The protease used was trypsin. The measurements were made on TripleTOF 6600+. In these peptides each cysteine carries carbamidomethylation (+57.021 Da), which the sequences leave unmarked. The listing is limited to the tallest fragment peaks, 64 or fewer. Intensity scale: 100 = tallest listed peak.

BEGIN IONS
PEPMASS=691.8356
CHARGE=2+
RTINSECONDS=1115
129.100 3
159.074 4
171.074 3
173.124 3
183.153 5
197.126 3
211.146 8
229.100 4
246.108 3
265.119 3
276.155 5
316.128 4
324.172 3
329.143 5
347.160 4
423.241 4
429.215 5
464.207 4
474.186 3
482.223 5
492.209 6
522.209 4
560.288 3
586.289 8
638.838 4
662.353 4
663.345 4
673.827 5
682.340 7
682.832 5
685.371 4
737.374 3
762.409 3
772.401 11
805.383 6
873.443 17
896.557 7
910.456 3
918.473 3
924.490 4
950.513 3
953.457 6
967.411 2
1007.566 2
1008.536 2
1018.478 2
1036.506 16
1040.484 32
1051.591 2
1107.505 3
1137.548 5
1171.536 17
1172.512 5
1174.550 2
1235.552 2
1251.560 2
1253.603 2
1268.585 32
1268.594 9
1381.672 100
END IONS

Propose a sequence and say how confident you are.
TGSTYTSVYFTR
Estimated probability: 99%
Next best: nothing close

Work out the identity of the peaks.
159.074 [b2] | 246.108 [b3] | 329.143 [b4-H2O] | 347.160 [b4] | 423.241 [y3] | 492.209 [b5-H2O] | 560.288 [y9-H2O++] | 586.289 [y4] | 682.832 [p-H2O++] | 685.371 [y5] | 772.401 [y6] | 873.443 [y7] | 1036.506 [y8] | 1107.505 [b10] | 1137.548 [y9]